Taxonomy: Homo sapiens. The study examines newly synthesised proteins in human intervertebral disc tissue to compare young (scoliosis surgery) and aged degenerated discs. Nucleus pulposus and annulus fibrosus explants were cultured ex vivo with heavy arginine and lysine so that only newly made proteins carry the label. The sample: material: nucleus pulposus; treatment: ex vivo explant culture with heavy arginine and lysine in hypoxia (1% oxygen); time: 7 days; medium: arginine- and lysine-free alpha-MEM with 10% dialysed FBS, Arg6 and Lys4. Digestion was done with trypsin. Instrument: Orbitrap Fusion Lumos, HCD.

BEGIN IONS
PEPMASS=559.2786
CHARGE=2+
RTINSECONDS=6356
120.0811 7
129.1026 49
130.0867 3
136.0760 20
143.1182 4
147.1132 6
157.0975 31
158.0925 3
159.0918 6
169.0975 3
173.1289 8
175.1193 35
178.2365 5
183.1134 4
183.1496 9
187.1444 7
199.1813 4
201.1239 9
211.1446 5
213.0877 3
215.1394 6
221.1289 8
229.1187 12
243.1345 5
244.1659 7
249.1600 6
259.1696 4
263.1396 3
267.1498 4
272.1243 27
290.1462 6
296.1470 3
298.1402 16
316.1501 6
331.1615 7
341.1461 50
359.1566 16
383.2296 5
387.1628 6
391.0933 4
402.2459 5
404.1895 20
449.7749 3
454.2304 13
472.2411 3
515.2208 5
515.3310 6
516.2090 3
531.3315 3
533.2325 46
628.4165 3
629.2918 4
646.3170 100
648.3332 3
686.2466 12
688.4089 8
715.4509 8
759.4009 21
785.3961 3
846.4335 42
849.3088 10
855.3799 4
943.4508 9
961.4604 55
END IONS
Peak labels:
- a1, 129.1026
- b1, 157.0975
- y1-NH3, 158.0925
- int(SL-CO), 173.1289
- y1, 175.1193
- int(SL-H2O), 183.1134
- int(SL), 201.1239
- int(LE-CO), 215.1394
- int(LE), 243.1345
- b2, 272.1243
- y2, 290.1462
- int(DSL-H2O), 298.1402
- int(DSL), 316.1501
- a3, 331.1615
- b3-H2O, 341.1461
- b3, 359.1566
- y3-NH3, 387.1628
- y3, 404.1895
- b4-H2O, 454.2304
- b4, 472.2411
- y4-H2O, 515.2208
- y4-NH3, 516.2090
- y4, 533.2325
- y5-NH3, 629.2918
- y5, 646.3170
- y6, 759.4009
- y7, 846.4335
- y8, 961.4604
Candidate: [Carbamyl]-IDSLLENDR
Certainty: fairly high
Lower-ranked matches: nothing close
Modified residues: carbamylation on the N-terminus
Protein: Clusterin (CLU, P10909)
Precursor neutral mass: 1116.543 Da
Residues the ladder does not order: none